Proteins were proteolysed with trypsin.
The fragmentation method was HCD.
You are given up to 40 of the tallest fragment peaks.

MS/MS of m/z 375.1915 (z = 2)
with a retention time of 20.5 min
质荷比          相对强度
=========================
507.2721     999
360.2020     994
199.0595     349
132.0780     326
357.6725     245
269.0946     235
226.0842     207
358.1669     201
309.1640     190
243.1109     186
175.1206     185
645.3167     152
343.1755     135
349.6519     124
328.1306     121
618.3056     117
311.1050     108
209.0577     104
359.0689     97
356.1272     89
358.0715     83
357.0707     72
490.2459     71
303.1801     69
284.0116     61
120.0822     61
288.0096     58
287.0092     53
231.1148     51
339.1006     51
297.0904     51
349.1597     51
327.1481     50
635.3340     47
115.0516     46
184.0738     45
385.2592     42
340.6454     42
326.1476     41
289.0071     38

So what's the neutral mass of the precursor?
748.368 Da = 2 × (m/z − 1.00728).

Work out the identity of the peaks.
507.27: y4; 360.20: y3; 226.08: b2-NH3; 243.11: b2; 175.12: y1; 343.18: y3-NH3; 618.31: y5-NH3; 490.25: y4-NH3; 303.18: y2; 120.08: imm. F; 635.33: y5

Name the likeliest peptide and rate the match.
NQFGQR, 0.99

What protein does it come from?
Serine/threonine-protein kinase B-raf (BRAF, P15056), residues 355 to 360.

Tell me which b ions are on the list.
b2.

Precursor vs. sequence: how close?
Theoretical m/z = 375.1881, thus error = +9.1 ppm.

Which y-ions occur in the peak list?
y1, y2, y3, y4 and y5.